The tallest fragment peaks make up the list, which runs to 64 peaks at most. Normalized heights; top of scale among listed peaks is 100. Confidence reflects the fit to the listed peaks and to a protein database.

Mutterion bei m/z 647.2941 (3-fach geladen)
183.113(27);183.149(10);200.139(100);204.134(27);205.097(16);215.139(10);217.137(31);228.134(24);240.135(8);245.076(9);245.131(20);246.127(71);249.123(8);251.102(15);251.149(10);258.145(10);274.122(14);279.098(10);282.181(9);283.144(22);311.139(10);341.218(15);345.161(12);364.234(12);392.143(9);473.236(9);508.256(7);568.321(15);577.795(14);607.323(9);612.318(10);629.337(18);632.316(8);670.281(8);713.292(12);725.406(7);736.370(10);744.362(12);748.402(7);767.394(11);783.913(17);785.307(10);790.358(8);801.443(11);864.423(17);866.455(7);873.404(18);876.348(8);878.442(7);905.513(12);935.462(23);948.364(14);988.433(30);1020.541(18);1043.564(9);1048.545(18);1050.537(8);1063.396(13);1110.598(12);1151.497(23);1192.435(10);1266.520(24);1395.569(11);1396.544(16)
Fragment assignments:
* 204.134 = y2
* 473.236 = y5
* 629.337 = y6
* 744.362 = y7
* 873.404 = y8
* 988.433 = y9
* 1151.497 = y10
* 1266.520 = y11
* 1395.569 = y12
* 228.134 = b2
* 341.218 = b3
* 200.139 = a2
* 392.143 = FED internal
Peptide: NLLGFEDYDEDRGPDGK - confident
Modified residues: none
Intensity explained: 32%
Bond coverage: 11 of 16
Source protein: Cilia- and flagella-associated protein 251 (LMXM_25_1600, E9AXP0)
Species: Leishmania mexicana

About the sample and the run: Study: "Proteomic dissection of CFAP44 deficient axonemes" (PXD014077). organism=Leishmania mexicana MHOM/GT/2001/U1103. Digested with trypsin. MS instrument: Q Exactive | fragmentation: HCD.